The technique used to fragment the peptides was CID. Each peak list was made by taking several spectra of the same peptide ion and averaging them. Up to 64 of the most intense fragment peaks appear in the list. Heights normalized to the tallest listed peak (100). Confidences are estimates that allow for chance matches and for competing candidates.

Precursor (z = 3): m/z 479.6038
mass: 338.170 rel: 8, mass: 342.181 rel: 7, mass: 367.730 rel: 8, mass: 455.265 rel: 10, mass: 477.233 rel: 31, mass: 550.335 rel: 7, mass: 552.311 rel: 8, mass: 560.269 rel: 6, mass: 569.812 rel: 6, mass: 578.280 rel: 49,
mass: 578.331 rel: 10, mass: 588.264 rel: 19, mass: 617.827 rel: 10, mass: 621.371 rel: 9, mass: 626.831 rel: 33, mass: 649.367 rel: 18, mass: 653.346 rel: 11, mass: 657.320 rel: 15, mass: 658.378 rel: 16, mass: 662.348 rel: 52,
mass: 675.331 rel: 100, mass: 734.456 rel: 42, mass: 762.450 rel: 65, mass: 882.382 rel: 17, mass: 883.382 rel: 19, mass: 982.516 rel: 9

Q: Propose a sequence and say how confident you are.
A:
- LANRPPLPTGASSR - near certain

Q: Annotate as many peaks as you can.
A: y7^2 = 338.170 | internal ANR = 342.181 | b4 = 455.265 | y5 = 477.233 | b5 = 552.311 | y6-H2O = 560.269 | y11^2 = 569.812 | y6 = 578.280 | y12-H2O^2 = 617.827 | a6 = 621.371 | y12^2 = 626.831 | b6 = 649.367 | y13-H2O^2 = 653.346 | y7-H2O = 657.320 | y13^2 = 662.348 | y7 = 675.331 | a7 = 734.456 | b7 = 762.450 | y10 = 982.516

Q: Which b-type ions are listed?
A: b4, b5, b6 and b7.

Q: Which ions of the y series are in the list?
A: y5, y6, y7, y10, y11, y12 and y13.